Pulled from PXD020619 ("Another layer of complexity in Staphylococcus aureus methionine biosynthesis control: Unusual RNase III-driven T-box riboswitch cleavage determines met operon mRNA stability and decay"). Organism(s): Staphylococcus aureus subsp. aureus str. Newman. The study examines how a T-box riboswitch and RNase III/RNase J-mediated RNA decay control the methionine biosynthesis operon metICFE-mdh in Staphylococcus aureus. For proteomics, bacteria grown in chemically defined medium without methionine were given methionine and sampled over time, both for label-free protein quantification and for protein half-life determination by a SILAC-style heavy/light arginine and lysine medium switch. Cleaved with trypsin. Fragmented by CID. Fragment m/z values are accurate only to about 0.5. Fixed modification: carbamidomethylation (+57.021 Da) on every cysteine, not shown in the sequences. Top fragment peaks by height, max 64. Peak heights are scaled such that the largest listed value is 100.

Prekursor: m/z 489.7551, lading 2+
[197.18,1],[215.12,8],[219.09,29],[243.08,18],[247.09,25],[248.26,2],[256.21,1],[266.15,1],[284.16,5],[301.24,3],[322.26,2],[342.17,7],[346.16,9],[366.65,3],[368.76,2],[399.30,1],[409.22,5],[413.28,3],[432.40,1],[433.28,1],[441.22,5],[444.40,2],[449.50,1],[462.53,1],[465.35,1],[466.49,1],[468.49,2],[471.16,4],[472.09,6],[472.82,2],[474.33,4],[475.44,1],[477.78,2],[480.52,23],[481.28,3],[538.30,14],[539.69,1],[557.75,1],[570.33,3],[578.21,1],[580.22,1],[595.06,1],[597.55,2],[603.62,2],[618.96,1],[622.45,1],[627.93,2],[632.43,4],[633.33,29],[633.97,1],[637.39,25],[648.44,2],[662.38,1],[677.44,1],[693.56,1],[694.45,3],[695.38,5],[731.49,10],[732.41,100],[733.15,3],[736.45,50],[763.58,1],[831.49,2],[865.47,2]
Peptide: FVVFSDEK[+8.0142] - very strong
Molecular formula: C40[13C]6H67N7[15N]2O14; Theoretical neutral mass: 977.4949 Da; Precursor error: +0.7 ppm; Explained intensity: 50%; Cleavages seen: 4 of 7; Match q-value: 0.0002; Species: Staphylococcus aureus; Precursor neutral mass: 977.496 Da; Residues the ladder does not order: F4-D6, E7-K8
Annotation: 219.09 (a2) | 247.09 (b2) | 284.16 (y2) | 346.16 (b3) | 366.65 (y6++) | 480.52 (prec-H2O++) | 633.33 (y5) | 695.38 (b6) | 732.41 (y6) | 831.49 (y7)